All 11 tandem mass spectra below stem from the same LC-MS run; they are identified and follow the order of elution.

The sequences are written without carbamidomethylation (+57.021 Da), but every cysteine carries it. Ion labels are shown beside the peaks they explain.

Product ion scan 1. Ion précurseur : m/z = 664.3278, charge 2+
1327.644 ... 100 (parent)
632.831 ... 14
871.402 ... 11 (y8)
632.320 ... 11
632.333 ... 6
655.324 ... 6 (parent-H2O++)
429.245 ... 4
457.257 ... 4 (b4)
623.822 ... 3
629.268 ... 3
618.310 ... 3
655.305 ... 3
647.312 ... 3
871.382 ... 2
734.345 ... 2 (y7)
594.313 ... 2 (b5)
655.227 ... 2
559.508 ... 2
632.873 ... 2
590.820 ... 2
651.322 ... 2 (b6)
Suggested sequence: M[+15.9949]PLVHGTSNEAR
Estimated probability: 90%
Modified residues: oxidation on M1; Calculated monoisotopic mass: 1326.6350 Da; Protein match: Virion protein (A0A6M4B7U4); Protein positions: 1-12

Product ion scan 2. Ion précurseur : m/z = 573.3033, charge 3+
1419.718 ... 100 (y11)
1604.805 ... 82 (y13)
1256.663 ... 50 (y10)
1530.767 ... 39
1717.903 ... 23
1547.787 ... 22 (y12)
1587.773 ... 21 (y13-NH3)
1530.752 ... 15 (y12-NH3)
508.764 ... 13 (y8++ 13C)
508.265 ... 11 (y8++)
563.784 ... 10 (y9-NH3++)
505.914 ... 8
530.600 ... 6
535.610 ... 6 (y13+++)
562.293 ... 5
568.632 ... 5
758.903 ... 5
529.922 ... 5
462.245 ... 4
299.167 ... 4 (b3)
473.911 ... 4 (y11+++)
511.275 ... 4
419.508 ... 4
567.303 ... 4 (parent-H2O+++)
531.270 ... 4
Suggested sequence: LGQYLQSEHPHRPR
Estimated probability: 90%
Modified residues: none; Calculated monoisotopic mass: 1716.8808 Da

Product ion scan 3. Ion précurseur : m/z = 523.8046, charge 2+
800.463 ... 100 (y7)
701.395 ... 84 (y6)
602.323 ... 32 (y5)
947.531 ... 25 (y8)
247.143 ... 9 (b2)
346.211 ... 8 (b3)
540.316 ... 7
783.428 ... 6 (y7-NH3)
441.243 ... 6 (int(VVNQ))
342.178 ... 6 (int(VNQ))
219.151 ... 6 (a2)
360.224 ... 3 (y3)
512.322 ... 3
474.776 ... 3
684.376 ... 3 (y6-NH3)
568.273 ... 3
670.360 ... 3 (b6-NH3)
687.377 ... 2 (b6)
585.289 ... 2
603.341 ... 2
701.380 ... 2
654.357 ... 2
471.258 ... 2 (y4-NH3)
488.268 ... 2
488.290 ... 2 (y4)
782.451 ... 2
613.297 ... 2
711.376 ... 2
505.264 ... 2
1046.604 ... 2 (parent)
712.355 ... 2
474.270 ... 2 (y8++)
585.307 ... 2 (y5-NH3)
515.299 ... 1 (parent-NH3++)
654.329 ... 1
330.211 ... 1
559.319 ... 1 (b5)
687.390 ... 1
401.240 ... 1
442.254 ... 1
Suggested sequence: VFVVNQVNK
Estimated probability: 99%
Modified residues: none; Calculated monoisotopic mass: 1045.5920 Da; Protein match: Uncharacterized protein (A0A6M4B9T0); Protein positions: 696-704

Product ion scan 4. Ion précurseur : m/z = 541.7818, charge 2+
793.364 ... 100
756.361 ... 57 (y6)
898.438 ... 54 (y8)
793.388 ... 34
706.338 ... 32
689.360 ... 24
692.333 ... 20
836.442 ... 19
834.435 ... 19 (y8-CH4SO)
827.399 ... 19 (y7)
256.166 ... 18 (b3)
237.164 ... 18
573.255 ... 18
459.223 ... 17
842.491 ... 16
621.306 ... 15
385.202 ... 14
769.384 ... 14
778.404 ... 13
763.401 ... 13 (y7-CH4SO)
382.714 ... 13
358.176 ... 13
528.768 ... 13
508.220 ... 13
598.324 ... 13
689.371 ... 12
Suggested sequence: AIAAALDM[+15.9949]YK
Estimated probability: 90%
Modified residues: oxidation on M8; Calculated monoisotopic mass: 1081.5478 Da

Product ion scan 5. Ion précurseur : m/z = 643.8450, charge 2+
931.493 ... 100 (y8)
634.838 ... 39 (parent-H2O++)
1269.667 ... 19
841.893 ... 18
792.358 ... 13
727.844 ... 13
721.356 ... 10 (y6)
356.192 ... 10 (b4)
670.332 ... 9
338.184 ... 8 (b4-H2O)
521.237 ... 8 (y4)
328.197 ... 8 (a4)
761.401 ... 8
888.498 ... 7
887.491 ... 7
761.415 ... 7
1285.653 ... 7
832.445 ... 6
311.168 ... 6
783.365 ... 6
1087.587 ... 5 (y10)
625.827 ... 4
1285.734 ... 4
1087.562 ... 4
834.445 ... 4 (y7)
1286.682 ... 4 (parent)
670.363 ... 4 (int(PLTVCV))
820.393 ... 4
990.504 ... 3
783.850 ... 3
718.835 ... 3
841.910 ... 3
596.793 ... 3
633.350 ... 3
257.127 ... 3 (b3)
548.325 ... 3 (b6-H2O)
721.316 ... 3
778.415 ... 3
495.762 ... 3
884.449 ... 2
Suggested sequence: QAGVPLTVCVDK
Estimated probability: 99%
Modified residues: only the fixed ones; Calculated monoisotopic mass: 1285.6700 Da

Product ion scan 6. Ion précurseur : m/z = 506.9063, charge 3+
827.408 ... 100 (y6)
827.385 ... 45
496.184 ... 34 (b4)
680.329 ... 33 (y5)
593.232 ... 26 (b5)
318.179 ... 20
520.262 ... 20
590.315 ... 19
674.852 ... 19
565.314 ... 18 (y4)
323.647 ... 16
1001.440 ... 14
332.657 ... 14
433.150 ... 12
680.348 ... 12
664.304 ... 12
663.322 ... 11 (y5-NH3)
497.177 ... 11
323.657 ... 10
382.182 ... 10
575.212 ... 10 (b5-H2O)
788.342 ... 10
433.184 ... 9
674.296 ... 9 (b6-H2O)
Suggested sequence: EHDNPVFDYVQR
Estimated probability: 90%
Modified residues: none; Calculated monoisotopic mass: 1517.6899 Da

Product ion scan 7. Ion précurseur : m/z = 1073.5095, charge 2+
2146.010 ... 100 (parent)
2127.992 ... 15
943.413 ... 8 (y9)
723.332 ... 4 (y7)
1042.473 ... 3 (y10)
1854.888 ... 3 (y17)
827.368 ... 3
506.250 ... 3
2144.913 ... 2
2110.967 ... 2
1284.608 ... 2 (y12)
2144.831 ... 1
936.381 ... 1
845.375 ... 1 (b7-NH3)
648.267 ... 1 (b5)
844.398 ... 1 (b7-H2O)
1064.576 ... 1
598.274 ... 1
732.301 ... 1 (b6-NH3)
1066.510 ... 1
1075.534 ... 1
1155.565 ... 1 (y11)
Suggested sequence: QYNQNTIEIVGYTDSTGSR
Estimated probability: 90%
Modified residues: none; Calculated monoisotopic mass: 2144.9974 Da

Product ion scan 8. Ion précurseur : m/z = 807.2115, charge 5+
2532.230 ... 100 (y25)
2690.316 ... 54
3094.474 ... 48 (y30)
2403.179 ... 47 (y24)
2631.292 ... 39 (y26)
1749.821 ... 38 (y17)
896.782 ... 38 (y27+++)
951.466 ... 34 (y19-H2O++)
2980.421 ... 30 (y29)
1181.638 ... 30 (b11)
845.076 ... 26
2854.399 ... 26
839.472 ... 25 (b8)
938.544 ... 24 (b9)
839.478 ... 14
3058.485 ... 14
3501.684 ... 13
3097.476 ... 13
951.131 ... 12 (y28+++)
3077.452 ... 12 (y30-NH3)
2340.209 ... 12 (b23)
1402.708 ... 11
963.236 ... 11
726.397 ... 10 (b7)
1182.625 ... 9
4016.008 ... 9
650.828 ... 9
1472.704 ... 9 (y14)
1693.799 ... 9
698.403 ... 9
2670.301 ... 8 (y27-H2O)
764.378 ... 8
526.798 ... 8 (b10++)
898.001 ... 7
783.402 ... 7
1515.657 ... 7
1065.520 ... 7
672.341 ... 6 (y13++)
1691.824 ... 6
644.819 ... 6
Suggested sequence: ANAVRDVLVNEYGVEGGRVNAVGYGESRPVADNATAEGR
Estimated probability: 90%
Modified residues: none; Calculated monoisotopic mass: 4030.9845 Da

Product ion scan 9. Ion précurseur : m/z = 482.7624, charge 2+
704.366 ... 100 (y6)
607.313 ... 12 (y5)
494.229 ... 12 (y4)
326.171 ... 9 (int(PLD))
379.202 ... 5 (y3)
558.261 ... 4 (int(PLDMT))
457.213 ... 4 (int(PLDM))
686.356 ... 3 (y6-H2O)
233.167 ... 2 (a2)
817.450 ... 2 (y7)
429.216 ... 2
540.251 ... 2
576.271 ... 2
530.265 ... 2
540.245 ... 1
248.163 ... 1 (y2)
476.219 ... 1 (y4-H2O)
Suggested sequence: FLPLDMTK
Estimated probability: 99%
Modified residues: none; Calculated monoisotopic mass: 963.5099 Da

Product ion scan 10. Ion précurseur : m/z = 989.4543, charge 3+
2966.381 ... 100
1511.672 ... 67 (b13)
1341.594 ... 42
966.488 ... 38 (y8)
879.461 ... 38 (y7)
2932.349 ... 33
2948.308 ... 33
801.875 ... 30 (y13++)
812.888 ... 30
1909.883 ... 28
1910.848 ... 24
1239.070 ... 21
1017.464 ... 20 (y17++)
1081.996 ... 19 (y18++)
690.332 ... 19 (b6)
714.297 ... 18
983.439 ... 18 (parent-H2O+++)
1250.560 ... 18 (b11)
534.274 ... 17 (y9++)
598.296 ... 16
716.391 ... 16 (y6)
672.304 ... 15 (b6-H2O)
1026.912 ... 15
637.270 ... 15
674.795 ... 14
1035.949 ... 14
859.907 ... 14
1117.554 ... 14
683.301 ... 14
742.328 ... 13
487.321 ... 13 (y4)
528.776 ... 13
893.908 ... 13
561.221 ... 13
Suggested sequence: FVEWGANEM[+15.9949]GLNFICDTSYNDQVLK
Estimated probability: 90%
Modified residues: oxidation on M9; Calculated monoisotopic mass: 2965.3262 Da; Protein match: Phage protein (A0A6M4B7D8); Protein positions: 143-167

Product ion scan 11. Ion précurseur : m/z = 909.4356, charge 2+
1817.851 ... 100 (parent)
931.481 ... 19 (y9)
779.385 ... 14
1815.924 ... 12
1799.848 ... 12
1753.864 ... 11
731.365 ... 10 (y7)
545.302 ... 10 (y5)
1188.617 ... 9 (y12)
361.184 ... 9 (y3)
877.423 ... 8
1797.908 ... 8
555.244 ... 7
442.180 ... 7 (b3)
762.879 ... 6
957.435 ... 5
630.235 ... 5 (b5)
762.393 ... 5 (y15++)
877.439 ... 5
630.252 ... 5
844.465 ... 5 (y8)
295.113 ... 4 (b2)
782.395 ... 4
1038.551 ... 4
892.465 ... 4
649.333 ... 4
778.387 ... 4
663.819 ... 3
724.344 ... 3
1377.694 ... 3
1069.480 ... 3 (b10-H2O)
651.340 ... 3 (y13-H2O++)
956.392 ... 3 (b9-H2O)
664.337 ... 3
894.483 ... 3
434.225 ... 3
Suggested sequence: M[+15.9949]FFGMGSLSLGELAGER
Estimated probability: 98%
Modified residues: oxidation on M1; Calculated monoisotopic mass: 1816.8488 Da

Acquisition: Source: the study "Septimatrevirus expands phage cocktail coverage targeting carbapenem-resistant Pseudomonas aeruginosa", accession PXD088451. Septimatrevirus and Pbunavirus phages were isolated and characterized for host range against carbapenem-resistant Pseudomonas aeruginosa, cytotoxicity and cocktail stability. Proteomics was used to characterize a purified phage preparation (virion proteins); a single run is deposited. Proteins extracted in SDT buffer at 95°C, FASP digestion with trypsin, peptides extracted with formic acid/acetonitrile into PEG-preloaded vials; nanoLC (RSLC, 2-column, 108 min) DDA on timsTOF HT. Digestion enzyme: trypsin. The instrument in this experiment was timsTOF HT.